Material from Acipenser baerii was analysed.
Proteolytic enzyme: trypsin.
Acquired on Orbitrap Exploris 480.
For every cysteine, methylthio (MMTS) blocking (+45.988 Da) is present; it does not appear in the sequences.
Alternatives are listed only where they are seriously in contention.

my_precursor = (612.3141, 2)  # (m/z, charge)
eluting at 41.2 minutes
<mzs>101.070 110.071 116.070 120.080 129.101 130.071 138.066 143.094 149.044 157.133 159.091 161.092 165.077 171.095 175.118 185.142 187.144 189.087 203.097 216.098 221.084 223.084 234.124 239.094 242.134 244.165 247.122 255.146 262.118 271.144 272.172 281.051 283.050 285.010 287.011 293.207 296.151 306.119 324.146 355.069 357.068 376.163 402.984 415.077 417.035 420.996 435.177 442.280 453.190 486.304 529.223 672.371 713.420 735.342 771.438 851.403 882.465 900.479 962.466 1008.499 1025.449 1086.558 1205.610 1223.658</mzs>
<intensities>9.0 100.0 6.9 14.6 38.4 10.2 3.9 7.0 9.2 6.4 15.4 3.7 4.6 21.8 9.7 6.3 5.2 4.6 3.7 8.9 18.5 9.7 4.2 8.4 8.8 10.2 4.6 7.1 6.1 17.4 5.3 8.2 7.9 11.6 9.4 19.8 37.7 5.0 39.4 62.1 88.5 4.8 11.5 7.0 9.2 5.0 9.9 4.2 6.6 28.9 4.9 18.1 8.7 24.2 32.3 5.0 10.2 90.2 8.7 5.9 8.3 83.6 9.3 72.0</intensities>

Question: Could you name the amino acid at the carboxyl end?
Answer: It is arginine (R).

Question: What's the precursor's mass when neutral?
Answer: In daltons, 1222.614, from (m/z − 1.00728) × 2.

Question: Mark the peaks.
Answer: y_1 175.118 | y_2 272.172 | y_4 486.304 | y_6 672.371 | y_7 771.438 | y_8 900.479 | y_9 1086.558 | b_2 324.146 | b_3 453.190 | b_7 851.403 | y_2-NH3 255.146 | y_8-H2O 882.465 | b_3-H2O 435.177 | a_2 296.151 | imm(H) 110.071 | imm(W) 159.091

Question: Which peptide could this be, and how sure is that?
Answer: HWEVADLTPR
ID confidence: 99%

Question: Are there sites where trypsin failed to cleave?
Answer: No missed cleavages.

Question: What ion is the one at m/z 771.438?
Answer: It is y_7 at m/z 771.438: the last 7 residues (VADLTPR), charge 1+.

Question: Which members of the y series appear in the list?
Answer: y1, y2, y4, y6, y7, y8 and y9.

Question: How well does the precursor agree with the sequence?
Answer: The computed m/z is 612.3120; the error is therefore +3.4 ppm.